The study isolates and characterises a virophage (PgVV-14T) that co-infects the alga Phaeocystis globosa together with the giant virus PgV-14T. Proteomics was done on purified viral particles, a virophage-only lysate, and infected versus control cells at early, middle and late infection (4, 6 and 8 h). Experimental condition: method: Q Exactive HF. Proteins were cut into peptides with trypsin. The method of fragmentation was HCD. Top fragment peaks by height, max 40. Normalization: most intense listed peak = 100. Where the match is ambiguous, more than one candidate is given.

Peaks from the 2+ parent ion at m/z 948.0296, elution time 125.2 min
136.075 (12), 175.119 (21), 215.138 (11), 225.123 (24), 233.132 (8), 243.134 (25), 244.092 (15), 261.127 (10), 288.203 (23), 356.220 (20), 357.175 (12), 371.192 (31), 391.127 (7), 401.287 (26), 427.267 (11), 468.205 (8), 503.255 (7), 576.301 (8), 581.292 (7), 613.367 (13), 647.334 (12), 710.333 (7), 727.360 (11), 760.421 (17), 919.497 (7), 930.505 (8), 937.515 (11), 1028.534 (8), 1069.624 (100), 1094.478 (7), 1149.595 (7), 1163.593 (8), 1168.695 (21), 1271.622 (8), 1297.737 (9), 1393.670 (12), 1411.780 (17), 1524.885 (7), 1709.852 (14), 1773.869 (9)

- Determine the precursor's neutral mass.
  1894.045 Da, calculated as (m/z − 1.00728) × 2.

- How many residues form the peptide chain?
  Residues: 17.

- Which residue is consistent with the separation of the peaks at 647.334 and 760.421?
  Spacing 113.087 -> leucine or isoleucine (L/I), residue mass 113.084.

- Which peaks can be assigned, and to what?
  1069.624	y10
371.192	b3
243.134	b2
225.123	b2-H2O
1168.695	y11
1411.780	y13
760.421	y7
244.092	NE internal
647.334	y6
357.175	LNE internal
727.360	b6
215.138	a2
1297.737	y12
576.301	y5
710.333	b6-NH3
581.292	b5-NH3

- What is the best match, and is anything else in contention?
  - IEQLNEVPLVLANSVEK - 99%

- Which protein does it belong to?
  Large ribosomal subunit protein uL4 C-terminal domain-containing protein (PANT1444_LOCUS7470, A0A7S0EDW9, Phaeocystis antarctica), residues 142 to 158.

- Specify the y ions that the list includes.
  y5, y6, y7, y10, y11, y12 and y13.